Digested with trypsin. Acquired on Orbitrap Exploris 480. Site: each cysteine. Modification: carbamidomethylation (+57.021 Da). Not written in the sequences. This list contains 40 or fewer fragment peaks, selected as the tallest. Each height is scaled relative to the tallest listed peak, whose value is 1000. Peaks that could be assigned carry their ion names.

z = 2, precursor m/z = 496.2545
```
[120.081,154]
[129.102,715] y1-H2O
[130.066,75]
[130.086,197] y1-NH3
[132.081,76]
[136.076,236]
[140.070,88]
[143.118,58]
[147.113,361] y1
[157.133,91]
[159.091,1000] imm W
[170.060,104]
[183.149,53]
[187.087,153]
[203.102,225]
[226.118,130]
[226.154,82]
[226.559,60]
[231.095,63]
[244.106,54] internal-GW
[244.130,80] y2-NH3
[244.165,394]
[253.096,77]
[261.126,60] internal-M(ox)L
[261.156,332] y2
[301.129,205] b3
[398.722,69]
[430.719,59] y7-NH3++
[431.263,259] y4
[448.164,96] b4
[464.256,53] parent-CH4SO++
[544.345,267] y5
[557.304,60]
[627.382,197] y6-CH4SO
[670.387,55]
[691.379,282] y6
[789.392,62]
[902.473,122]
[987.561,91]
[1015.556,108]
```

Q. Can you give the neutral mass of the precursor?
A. 990.494 Da, found by subtracting 1.00728 from the m/z and multiplying the difference by 2.

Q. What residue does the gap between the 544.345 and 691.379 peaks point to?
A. Delta = 147.034; match: methionine (M) with oxidation (residue mass 147.035).

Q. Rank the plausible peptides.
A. GGWM(ox)LGINK
Probability correct: 0.99

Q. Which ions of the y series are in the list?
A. y1, y2, y4, y5 and y6.

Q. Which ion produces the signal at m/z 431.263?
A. m/z: 431.263 | Ion: y4 | Description: the last 4 residues (GINK), charge 1+

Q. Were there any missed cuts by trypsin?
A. Zero.

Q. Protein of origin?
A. Carbohydrate ABC transporter substrate-binding protein, CUT1 family (Ferpe_0504, H9UAU9), residues 299 to 307.